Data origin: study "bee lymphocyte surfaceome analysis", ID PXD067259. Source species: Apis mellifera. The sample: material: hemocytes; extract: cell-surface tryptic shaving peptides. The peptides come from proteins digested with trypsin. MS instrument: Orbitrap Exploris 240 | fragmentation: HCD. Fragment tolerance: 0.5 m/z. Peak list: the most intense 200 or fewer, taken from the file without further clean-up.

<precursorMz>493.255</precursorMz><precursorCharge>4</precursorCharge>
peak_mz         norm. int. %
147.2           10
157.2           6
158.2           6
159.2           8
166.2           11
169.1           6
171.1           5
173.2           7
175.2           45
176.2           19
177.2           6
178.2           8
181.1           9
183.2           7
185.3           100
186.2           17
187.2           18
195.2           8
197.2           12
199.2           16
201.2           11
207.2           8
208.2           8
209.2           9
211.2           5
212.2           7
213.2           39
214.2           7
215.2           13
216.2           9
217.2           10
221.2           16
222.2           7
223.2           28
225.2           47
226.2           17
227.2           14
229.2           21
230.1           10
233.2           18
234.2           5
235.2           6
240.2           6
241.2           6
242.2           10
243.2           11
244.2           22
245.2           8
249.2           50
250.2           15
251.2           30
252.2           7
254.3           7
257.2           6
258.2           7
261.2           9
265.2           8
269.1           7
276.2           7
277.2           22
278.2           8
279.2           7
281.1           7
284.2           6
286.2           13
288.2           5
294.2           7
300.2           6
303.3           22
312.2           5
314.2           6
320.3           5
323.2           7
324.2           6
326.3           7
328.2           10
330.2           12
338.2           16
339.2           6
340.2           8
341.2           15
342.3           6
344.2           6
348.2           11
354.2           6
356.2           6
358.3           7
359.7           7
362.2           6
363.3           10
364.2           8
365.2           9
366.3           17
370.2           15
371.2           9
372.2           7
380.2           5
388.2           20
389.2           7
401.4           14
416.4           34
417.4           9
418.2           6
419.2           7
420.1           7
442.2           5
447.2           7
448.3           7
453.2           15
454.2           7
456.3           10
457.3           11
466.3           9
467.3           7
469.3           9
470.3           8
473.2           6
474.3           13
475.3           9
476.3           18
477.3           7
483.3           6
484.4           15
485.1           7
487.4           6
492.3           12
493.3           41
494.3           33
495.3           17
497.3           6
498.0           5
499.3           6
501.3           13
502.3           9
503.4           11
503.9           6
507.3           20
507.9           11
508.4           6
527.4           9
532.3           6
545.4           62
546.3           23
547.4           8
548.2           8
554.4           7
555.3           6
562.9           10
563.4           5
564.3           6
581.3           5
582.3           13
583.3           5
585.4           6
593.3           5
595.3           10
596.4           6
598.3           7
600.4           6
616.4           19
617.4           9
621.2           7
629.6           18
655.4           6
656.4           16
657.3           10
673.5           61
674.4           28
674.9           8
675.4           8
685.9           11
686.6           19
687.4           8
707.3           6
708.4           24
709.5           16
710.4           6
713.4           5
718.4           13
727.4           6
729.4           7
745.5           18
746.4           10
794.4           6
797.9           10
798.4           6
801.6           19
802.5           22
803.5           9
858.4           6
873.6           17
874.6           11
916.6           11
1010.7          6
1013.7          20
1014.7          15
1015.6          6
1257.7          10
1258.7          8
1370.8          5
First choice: VLYSHLDEPDKQEIQR, 99%
Calculated mass: 1968.9905 Da | Bond coverage: 12 of 15 | Organism: Apis mellifera | Measured neutral mass: 1968.991 Da
Identified fragments: 175.2 (y1 +R), 303.3 (y2 +Q), 416.4 (y3 +I), 545.4 (y4 +E), 673.5 (y5 +Q), 801.6 (y6 +K), 916.6 (y7 +D), 1013.7 (y8 +P), 507.3 (y8(2+)), 1257.7 (y10 +DE), 629.6 (y10(2+)), 1370.8 (y11 +L), 685.9 (y11(2+)), 797.9 (y13(2+) +SH), 213.2 (b2 +VL), 600.4 (b5 +YSH), 585.4 (b10(2+)), 157.2 (y1-H2O), 158.2 (y1-NH3), 286.2 (y2-NH3), 527.4 (y4-H2O), 655.4 (y5-H2O), 656.4 (y5-NH3), 358.3 (b3-H2O), 185.3 (a2), 417.4 (y3+i), 546.3 (y4+i), 674.4 (y5+i), 1014.7 (y8+i), 1258.7 (y10+i)